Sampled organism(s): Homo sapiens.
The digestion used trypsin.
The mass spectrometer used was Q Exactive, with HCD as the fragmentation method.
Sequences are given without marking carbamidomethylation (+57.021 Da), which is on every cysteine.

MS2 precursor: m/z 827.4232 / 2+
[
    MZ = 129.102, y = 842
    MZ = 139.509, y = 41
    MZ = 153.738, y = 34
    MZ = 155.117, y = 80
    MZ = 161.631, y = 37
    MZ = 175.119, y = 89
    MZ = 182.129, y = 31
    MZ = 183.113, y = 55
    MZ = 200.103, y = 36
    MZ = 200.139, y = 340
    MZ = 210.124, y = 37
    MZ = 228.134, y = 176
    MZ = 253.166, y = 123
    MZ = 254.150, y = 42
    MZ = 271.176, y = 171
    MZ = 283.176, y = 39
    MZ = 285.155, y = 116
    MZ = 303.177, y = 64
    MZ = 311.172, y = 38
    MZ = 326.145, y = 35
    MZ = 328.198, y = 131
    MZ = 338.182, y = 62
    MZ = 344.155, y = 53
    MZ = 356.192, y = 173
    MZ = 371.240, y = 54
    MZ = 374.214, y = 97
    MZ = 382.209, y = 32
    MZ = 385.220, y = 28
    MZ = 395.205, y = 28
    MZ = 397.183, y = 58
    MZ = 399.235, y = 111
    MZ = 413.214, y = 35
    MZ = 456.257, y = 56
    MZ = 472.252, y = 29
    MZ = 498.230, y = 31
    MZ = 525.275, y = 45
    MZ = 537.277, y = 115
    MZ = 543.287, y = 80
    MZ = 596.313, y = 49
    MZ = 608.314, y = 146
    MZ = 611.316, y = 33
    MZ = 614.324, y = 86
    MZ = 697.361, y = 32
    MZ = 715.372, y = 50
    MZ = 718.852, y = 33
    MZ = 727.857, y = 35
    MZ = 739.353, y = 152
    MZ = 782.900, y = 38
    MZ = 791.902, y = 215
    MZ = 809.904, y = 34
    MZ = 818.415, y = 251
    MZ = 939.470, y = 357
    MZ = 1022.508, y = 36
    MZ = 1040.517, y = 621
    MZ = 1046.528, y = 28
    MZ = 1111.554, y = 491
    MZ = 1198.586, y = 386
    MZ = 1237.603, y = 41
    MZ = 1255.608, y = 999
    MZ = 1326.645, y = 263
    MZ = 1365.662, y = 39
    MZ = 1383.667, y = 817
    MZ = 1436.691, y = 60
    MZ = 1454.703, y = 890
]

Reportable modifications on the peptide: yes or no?
Negative.

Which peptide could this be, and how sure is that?
AKAGAGSATLSMAYAGAR
Estimated confidence: confident

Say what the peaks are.
y1 (175.119), b2-H2O (182.129), b2-NH3 (183.113), internal AGA (200.103), b2 (200.139), b3-H2O (253.166), b3-NH3 (254.150), b3 (271.176), y3 (303.177), b4-NH3 (311.172), b4 (328.198), a5 (371.240), y4 (374.214), b5-NH3 (382.209), b5 (399.235), b6 (456.257), b7-H2O (525.275), y5 (537.277), b7 (543.287), b8-H2O (596.313), y6 (608.314), b8 (614.324), b9-H2O (697.361), b9 (715.372), y16-H2O++ (718.852), y16++ (727.857), y7 (739.353), y17-H2O++ (782.900), y17++ (791.902), prec-H2O++ (818.415), y9 (939.470), y10-H2O (1022.508), y10 (1040.517), b12 (1046.528), y11 (1111.554), y12 (1198.586), y13-H2O (1237.603), y13 (1255.608), y14 (1326.645), y15-H2O (1365.662), y15 (1383.667), y16-H2O (1436.691), y16 (1454.703)

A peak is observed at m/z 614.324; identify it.
The ion at m/z 614.324 is b8, corresponding to the first 8 residues (AKAGAGSA), charge 1+.

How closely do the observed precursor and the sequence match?
That is an error of +0.9 ppm, since the calculated m/z is 827.4225.

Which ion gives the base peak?
The identity of the m/z 1255.608 peak is y13: the last 13 residues (GSATLSMAYAGAR), charge 1+.

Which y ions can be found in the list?
y1, y3, y4, y5, y6, y7, y9, y10, y11, y12, y13, y14, y15, y16 and y17.